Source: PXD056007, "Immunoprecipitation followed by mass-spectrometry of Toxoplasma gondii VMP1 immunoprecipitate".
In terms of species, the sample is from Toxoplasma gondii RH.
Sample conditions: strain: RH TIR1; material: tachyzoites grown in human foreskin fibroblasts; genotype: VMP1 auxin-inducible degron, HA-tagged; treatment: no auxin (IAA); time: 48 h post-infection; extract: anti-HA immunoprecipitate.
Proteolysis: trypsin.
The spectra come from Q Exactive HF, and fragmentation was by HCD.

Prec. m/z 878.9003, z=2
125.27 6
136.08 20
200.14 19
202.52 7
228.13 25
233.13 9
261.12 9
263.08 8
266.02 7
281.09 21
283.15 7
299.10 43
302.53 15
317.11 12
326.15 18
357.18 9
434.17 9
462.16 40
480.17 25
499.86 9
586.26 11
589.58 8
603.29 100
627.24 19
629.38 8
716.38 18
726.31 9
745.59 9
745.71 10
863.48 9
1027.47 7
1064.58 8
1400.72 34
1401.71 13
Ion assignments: imm(Y) = 136.08, b3-H2O = 299.10, b3 = 317.11, int. PNN = 326.15, b4-H2O = 462.16, b4 = 480.17, y5-NH3 = 586.26, y5 = 603.29, b5 = 627.24, y6 = 716.38, b6 = 726.31
Assignment: [+27.9949]-NSSYFVEWIPNNMK - uncertain
Measured neutral mass: 1755.786 Da